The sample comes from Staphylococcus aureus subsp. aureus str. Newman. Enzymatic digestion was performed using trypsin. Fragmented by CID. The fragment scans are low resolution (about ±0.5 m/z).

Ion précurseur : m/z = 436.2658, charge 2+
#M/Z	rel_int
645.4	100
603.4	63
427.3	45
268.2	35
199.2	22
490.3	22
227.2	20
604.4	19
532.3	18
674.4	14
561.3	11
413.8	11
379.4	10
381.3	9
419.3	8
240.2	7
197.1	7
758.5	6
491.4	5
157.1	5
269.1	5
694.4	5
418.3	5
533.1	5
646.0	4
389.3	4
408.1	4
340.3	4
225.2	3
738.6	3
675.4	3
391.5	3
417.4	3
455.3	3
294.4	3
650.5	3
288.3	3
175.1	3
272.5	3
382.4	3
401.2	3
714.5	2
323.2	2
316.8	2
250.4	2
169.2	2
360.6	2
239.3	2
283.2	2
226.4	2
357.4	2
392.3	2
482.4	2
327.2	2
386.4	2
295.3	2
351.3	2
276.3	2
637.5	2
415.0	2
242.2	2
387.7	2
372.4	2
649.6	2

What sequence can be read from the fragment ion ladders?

Taking the precursor at m/z 436.2658 with its charge of 2+, we get a neutral mass of 870.517 Da.

y ladder, starting at 19.018 for water plus a proton, read from the C-terminus:
y1 175.1: +156.1 = R
y2 288.3: +113.2 = L/I
y3 417.4: +129.1 = E
y4 532.3: +114.9 = D
y5 645.4: +113.1 = L/I
y6 758.5: +113.1 = L/I
Last y ion to whole peptide (MH+): 113.0 = L/I

b series from the N-terminal end, starting value H+ (1.007):
b2 227.2: +226.2 = maybe E + P, or L/I + L/I; order not shown
b3 340.3: +113.1 = L/I
b4 455.3: +115.0 = D
Subtract the last b ion from the whole peptide (MH+, less water): 398.2 = residues not identified by this step

LLLDELR matches; calculated mass 870.517 Da. Note that the steps do not separate L from I.

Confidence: 98%
Explained peaks:
y1 175.1
y2 288.3
y3 417.4
y4 532.3
y5 645.4
y6 758.5
b2 227.2
b3 340.3
b4 455.3
y1-H2O 157.1
a2 199.2
precursor-H2O^2+ 427.3